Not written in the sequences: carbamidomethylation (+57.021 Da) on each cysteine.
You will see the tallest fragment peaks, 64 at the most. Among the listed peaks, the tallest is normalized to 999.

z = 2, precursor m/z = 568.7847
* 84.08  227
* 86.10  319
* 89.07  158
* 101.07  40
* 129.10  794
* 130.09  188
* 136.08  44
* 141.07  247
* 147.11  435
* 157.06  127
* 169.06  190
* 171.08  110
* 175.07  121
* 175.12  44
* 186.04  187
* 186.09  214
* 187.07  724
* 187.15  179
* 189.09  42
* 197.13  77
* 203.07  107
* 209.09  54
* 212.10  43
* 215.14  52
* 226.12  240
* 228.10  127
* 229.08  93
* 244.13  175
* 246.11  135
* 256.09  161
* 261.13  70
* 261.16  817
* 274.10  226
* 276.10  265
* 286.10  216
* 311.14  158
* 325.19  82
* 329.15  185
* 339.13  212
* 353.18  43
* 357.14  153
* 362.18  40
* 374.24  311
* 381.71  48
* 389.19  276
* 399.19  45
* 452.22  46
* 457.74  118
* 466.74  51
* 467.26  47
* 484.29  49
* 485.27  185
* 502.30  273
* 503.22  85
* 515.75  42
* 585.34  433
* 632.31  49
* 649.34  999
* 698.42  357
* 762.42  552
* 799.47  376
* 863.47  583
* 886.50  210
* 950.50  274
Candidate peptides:
1. AN[Deamidated]STIM[Oxidation]QLNK (98%)
Chemical formula: C46H81N13O18S | Calculated mass: 1135.5543 Da | Mass error: +0.5 ppm | Explained intensity: 78% | Backbone bonds with an ion: 8 of 9 | From protein: Pyruvate carboxylase (SMACR_05967, A0A8S8ZUM7) | Position in protein: 31-40 | Observed mass: 1135.555 Da
Labelled peaks: Imm-K-NH3 (84.08) | Imm-L/I (86.10) | Imm-Q (101.07) | y1-H2O (129.10) | y1-NH3 (130.09) | y1 (147.11) | b2-H2O (169.06) | int ST-H2O (171.08) | int N[Deamidated]S-CO (175.07) | b2 (187.07) | int TI-CO (187.15) | int ST (189.09) | int TI-H2O (197.13) | int N[Deamidated]S (203.07) | int TI (215.14) | y2-NH3 (244.13) | a3 (246.11) | b3-H2O (256.09) | int IM[Oxidation] (261.13) | y2 (261.16) | b3 (274.10) | int M[Oxidation]Q (276.10) | int TIM[Oxidation] (362.18) | y3 (374.24) | y6++ (381.71) | int IM[Oxidation]Q (389.19) | y8-H2O++ (466.74) | y4-H2O (484.29) | y4-NH3 (485.27) | y4 (502.30) | y5-CH4SO (585.34) | y5-NH3 (632.31) | y5 (649.34) | y6-CH4SO (698.42) | y6 (762.42) | y7-CH4SO (799.47) | y7 (863.47) | y8-CH4SO (886.50) | y8 (950.50)

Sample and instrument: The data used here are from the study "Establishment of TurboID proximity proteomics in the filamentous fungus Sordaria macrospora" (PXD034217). Sampled organism(s): Sordaria macrospora. The study establishes TurboID-based proximity labeling (BioID) in the filamentous fungus Sordaria macrospora, using the STRIPAK complex interactor SCI1 as bait. Four biological replicates of a deletion strain complemented with SCI1-TurboID and four of a control strain expressing free TurboID were biotin-boosted, and biotinylated proteins were affinity-enriched and quantified label-free. Experimental condition: material: mycelium; medium: Sordaria Westergaard's medium with 50 nM biotin and 40 mg/L arginine; time: 4 days growth; treatment: biotin boost 10 µM, 30 min; extract: biotin affinity purification (Strep-Tactin). The proteins had been digested by trypsin. The mass spectrometer used for acquisition was Q Exactive HF. Peaks come from MaxQuant's processed lists, in which most multiply charged fragments are given as 1+.